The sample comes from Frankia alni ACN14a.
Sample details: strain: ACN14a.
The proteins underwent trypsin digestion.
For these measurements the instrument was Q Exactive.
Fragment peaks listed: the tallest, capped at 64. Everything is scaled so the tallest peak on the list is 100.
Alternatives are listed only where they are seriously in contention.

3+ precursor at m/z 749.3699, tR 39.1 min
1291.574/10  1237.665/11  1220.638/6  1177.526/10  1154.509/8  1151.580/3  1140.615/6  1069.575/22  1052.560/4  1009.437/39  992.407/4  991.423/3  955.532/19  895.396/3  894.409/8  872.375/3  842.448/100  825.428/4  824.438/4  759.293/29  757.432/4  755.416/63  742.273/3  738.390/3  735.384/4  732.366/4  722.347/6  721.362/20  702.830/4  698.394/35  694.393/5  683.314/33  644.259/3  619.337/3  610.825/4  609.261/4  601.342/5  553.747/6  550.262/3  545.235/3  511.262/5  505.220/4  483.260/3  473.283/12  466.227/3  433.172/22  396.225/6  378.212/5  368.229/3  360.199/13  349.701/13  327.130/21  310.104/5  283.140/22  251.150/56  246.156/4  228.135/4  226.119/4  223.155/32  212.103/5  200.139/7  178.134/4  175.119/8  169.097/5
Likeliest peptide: HLPYGDPNDPANLSGPQINAR [99%]
Calculated monoisotopic mass: 2245.0876 Da
Backbone bonds with an ion: 16 of 20
Organism: Frankia alni
Neutral mass: 2245.088 Da
Identified fragments:
- y1, 175.119
- y2, 246.156
- y3, 360.199
- y4, 473.283
- y5, 601.342
- y6, 698.394
- y6 2+, 349.701
- y7, 755.416
- y7 2+, 378.212
- y8, 842.448
- y9, 955.532
- y10, 1069.575
- y11, 1140.615
- y12, 1237.665
- y12 2+, 619.337
- b2, 251.150
- b4, 511.262
- b6, 683.314
- b8, 894.409
- b9, 1009.437
- b9 2+, 505.220
- b10 2+, 553.747
- b11, 1177.526
- b12, 1291.574
- b13 2+, 702.830
- y7-NH3, 738.390
- y8-H2O, 824.438
- y8-NH3, 825.428
- y12-NH3, 1220.638
- y12-NH3 2+, 610.825
- b9-H2O, 991.423
- b9-NH3, 992.407
- b10-NH3 2+, 545.235
- a2, 223.155
- PA internal, 169.097
- NL-CO internal, 200.139
- PN internal, 212.103
- PQ internal, 226.119
- NL internal, 228.135
- PAN internal, 283.140
- DPN internal, 327.130
- PANL internal, 396.225
- PYGD internal, 433.172
- PNDPAN internal, 609.261